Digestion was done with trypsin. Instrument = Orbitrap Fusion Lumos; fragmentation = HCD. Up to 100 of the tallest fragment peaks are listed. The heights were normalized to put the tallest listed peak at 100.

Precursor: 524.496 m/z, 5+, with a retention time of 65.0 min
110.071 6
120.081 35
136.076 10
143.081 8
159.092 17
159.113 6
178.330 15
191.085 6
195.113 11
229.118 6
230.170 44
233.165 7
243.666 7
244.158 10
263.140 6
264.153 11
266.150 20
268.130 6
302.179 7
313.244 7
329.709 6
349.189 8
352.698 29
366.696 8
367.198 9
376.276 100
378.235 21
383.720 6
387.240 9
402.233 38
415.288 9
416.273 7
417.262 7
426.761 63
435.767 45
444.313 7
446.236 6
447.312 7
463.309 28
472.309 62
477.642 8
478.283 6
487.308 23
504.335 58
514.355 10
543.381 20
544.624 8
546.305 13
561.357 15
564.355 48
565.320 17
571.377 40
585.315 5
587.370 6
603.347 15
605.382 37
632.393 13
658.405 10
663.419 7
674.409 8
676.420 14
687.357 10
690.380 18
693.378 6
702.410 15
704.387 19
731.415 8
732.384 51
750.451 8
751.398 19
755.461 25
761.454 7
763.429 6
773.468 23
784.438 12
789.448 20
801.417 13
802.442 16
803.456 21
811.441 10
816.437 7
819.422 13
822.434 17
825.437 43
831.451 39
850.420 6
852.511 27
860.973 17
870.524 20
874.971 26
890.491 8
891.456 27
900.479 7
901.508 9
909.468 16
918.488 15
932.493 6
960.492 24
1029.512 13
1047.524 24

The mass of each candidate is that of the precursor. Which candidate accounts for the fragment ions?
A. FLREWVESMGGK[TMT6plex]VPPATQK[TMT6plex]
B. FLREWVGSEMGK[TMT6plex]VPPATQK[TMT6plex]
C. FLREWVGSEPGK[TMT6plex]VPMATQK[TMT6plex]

Pick A, FLREWVESMGGK[TMT6plex]VPPATQK[TMT6plex]. The b and y ion matches total 17 for A, 15 for B and 9 for C.

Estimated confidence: 99%
Marked peaks: 376.276 -> y(1); 504.335 -> y(2); 605.382 -> y(3); 676.420 -> y(4); 773.468 -> y(5); 387.240 -> y(5)²⁺; 870.524 -> y(6); 435.767 -> y(6)²⁺; 417.262 -> b(3); 546.305 -> b(4); 732.384 -> b(5); 366.696 -> b(5)²⁺; 831.451 -> b(6); 960.492 -> b(7); 1047.524 -> b(8); 825.437 -> b(12)²⁺; 874.971 -> b(13)²⁺; 487.308 -> y(2)-NH3; 244.158 -> y(2)-NH3²⁺; 587.370 -> y(3)-H2O; 658.405 -> y(4)-H2O; 329.709 -> y(4)-H2O²⁺; 755.461 -> y(5)-H2O; 378.235 -> y(5)-H2O²⁺; 852.511 -> y(6)-H2O; 426.761 -> y(6)-H2O²⁺; 1029.512 -> b(8)-H2O; 816.437 -> b(12)-H2O²⁺; 233.165 -> a(2); 704.387 -> a(5); 803.456 -> a(6); 195.113 -> PP internal; 229.118 -> VE internal; 266.150 -> PPA internal; 367.198 -> PPAT internal; 415.288 -> GK[TMT6plex] internal; 472.309 -> GGK[TMT6plex] internal; 514.355 -> GK[TMT6plex]V internal; 571.377 -> GGK[TMT6plex]V internal; 585.315 -> LREW internal; 603.347 -> MGGK[TMT6plex] internal; 120.081 -> imm(F); 159.092 -> imm(W); 230.170 -> intact tag